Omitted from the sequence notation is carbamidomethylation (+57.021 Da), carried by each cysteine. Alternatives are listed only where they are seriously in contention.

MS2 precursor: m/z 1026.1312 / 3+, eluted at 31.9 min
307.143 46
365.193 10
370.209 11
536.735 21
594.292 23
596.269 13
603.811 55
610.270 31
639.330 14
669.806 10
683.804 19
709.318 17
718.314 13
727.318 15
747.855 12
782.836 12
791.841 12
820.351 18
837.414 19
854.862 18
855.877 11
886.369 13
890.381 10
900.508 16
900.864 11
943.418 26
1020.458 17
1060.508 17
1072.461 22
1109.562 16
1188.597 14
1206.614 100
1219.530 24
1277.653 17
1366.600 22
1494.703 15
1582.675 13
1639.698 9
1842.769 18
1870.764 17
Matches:
#1 INHCRFDEFFSEGCAPGSKKDSSLCK (prob. 0.99)
Modified residues: only the fixed ones
Precursor mass error: +2.6 ppm
Share of listed intensity explained: 85%
Organism: Homo sapiens
Neutral mass: 3075.372 Da
Assignments:
307.143 46 y2
365.193 10 b3
370.209 11 int(PGSK)
536.735 21 b8++
594.292 23 y5
596.269 13 ?
603.811 55 y11++
610.270 31 b9++
639.330 14 y12++
669.806 10 ?
683.804 19 b10++
709.318 17 y6
718.314 13 b11-H2O++
727.318 15 b11++
747.855 12 y14++
782.836 12 b12-H2O++
791.841 12 b12++
820.351 18 b13++
837.414 19 y7
854.862 18 ?
855.877 11 ?
886.369 13 ?
890.381 10 ?
900.508 16 ?
900.864 11 ?
943.418 26 b7
1020.458 17 precursor-NH3+++
1060.508 17 ?
1072.461 22 b8
1109.562 16 y10
1188.597 14 y11-H2O
1206.614 100 y11
1219.530 24 b9
1277.653 17 y12
1366.600 22 b10
1494.703 15 y14
1582.675 13 b12
1639.698 9 b13
1842.769 18 a15
1870.764 17 b15

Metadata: The analysed material came from Homo sapiens. The sample: strain: primary adipose-derived stem cells; medium: StemPro E8 serum- and albumin-free medium; time: 24 h preconditioning; method: nanoUPLC C18 reversed phase, Q Exactive Plus, positive mode, label-free. For digestion, trypsin was used. The fragmentation method was HCD.